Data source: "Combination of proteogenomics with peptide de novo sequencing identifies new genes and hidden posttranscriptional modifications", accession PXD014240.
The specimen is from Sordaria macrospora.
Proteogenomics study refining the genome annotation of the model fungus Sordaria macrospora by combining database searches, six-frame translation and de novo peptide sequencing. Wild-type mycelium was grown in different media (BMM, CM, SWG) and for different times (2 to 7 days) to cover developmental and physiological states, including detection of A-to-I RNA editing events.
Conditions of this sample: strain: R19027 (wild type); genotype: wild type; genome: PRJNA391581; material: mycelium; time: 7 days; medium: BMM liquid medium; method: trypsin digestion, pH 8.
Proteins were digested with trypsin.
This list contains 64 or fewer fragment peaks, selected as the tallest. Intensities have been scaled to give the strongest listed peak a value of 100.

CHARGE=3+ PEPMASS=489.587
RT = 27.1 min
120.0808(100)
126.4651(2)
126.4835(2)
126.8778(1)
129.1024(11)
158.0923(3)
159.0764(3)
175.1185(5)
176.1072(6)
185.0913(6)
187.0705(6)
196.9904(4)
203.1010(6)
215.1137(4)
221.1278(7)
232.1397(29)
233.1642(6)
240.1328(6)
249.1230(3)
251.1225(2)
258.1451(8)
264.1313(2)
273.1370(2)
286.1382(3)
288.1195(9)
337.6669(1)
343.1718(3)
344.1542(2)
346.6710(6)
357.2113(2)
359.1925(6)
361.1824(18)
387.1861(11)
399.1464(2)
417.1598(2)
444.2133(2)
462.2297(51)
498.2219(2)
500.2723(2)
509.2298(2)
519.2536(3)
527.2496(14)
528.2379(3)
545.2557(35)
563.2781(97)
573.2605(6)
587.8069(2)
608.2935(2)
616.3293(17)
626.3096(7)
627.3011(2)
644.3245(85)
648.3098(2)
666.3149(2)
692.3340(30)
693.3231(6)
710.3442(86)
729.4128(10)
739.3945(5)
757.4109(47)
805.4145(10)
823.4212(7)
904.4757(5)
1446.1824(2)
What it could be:
* KETGEVLFTTEGR 99%
PTMs: none
Molecular formula: C63H103N17O23
Taxon: Sordaria macrospora
Observed mass: 1465.739 Da
Annotation:
* 120.0808 = F immonium
* 158.0923 = y1-NH3
* 159.0764 = internal TG
* 175.1185 = y1
* 185.0913 = internal TT-H2O
* 187.0705 = internal GE
* 203.1010 = internal TT
* 215.1137 = y2-NH3
* 221.1278 = internal FT-CO
* 232.1397 = y2
* 240.1328 = b2-H2O
* 249.1230 = internal FT
* 258.1451 = b2
* 286.1382 = internal GEV
* 288.1195 = internal ETG
* 343.1718 = y3-H2O
* 344.1542 = y3-NH3
* 346.6710 = y6-H2O++
* 359.1925 = b3
* 361.1824 = y3
* 387.1861 = internal TGEV
* 417.1598 = internal ETGE
* 462.2297 = y4
* 527.2496 = b5-H2O
* 545.2557 = b5
* 563.2781 = y5
* 616.3293 = a6
* 626.3096 = b6-H2O
* 627.3011 = b6-NH3
* 644.3245 = b6
* 692.3340 = y6-H2O
* 693.3231 = y6-NH3
* 710.3442 = y6
* 729.4128 = a7
* 739.3945 = b7-H2O
* 757.4109 = b7
* 805.4145 = y7-H2O
* 904.4757 = b8